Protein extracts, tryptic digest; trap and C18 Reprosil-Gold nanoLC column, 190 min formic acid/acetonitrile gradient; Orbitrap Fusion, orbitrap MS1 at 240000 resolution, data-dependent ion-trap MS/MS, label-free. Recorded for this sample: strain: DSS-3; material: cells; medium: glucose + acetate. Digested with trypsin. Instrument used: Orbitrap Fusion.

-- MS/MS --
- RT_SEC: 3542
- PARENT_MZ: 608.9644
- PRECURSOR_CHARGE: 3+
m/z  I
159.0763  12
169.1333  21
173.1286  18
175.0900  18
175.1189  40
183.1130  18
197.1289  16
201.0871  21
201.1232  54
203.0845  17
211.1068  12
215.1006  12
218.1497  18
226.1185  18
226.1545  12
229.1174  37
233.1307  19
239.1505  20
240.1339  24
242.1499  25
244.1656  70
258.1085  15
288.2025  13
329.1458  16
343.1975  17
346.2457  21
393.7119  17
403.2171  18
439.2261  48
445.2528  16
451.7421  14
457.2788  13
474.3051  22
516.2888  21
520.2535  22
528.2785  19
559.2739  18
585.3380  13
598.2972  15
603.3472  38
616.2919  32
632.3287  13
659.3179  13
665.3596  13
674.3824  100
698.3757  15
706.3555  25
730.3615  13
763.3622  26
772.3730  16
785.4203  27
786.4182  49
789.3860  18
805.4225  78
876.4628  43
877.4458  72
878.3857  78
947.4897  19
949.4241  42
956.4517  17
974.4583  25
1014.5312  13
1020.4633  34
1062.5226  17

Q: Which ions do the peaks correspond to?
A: y2 +AK at 218.1497 | y3 +K at 346.2457 | y4 +Q at 474.3051 | y5 +E at 603.3472 | y6 +A at 674.3824 | y7 +M at 805.4225 | y7++ at 403.2171 | y8 +A at 876.4628 | y9 +A at 947.4897 | y10 +D at 1062.5226 | b3 +KVD at 343.1975 | b5 +TD at 559.2739 | b6 +G at 616.2919 | b7 +F at 763.3622 | b8 +D at 878.3857 | b9 +A at 949.4241 | b10 +A at 1020.4633 | y2-NH3 at 201.1232 | y4-NH3 at 457.2788 | y5-H2O at 585.3380 | int AM-CO at 175.0900 | int AE at 201.0871 | int AM at 203.0845 | int VD at 215.1006 | int EQ at 258.1085 | int AEQ at 329.1458

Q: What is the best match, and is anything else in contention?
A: KVDTDGFDAAMAEQKAK
Reliability: 99%

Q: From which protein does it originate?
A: Alanine--tRNA ligase (alaS, Q5LRU1, Ruegeria pomeroyi), residues 411 to 427.

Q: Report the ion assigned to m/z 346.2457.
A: The m/z 346.2457 peak is y3, meaning the last 3 residues (KAK), charge 1+.

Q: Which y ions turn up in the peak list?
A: y2, y3, y4, y5, y6, y7, y8, y9 and y10.